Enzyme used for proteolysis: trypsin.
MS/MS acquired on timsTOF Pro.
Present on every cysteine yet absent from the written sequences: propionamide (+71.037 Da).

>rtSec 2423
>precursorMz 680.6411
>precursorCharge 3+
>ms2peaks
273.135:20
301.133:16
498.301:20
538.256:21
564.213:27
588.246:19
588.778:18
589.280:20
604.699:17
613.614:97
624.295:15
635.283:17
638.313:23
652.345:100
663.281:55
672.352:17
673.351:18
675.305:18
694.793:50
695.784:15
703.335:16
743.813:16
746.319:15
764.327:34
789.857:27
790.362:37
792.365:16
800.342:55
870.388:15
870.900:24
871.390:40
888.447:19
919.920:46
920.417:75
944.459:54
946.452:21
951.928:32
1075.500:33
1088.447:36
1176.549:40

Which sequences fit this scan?
- SNPYCEVTMGSQCHITK (confidence 99%)

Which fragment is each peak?
- y4, 498.30
- y5, 672.35
- y8, 944.46
- y9, 1075.50
- y9 2+, 538.26
- y10, 1176.55
- y10 2+, 588.78
- y11 2+, 638.31
- y13 2+, 789.86
- y14 2+, 871.39
- y15 2+, 919.92
- y15 3+, 613.61
- PYCE internal, 564.21
- PYCEV internal, 663.28
- PYCEVT internal, 764.33
- y10 2+ isotope, 589.28
- y13 2+ isotope, 790.36
- y15 2+ isotope, 920.42